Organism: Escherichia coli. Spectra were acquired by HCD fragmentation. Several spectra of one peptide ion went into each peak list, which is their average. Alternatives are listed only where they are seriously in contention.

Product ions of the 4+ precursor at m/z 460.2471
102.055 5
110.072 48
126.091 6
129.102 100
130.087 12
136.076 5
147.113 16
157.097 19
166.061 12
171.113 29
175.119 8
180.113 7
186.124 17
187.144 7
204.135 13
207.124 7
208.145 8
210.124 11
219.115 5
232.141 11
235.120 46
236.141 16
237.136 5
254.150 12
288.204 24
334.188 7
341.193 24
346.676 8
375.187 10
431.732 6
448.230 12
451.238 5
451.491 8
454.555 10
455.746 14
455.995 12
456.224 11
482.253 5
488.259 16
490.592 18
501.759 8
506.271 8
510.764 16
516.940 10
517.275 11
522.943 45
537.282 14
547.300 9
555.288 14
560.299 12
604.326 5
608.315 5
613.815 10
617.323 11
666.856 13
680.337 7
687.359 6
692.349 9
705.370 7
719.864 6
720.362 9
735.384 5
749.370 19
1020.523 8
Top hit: TK[Acetyl]PHVNVGTIGHVDHGK - 65% / [Acetyl]-TKPHVNVGTIGHVDHGK - 35%
Localization is not certain.
Fragment annotation (first sequence): 110.072 [imm H] | 126.091 [imm K(ac)-NH3] | 129.102 [y(1)-H2O] | 130.087 [y(1)-NH3] | 147.113 [y(1)] | 157.097 [int. VG] | 171.113 [int. IG] | 186.124 [y(2)-H2O] | 204.135 [y(2)] | 207.124 [int. PH-CO] | 235.120 [int. PH] | 237.136 [int. HV] | 254.150 [b(2)-H2O] | 334.188 [int. PHV] | 341.193 [y(3)] | 346.676 [y(6)++] | 375.187 [y(7)++] | 431.732 [y(8)++] | 448.230 [int. PHVN] | 455.746 [prec-H2O++++] | 455.995 [prec-NH3++++] | 456.224 [y(4)] | 482.253 [y(9)++] | 488.259 [b(4)-H2O] | 490.592 [y(14)+++] | 501.759 [y(10)-H2O++] | 506.271 [b(4)] | 510.764 [y(10)++] | 522.943 [y(15)+++] | 537.282 [y(5)-H2O] | 547.300 [int. PHVNV] | 555.288 [y(5)] | 560.299 [y(11)++] | 604.326 [int. PHVNVG] | 608.315 [y(12)-H2O++] | 617.323 [y(12)++] | 666.856 [y(13)++] | 692.349 [y(6)] | 735.384 [y(14)++] | 749.370 [y(7)] | 1020.523 [y(10)]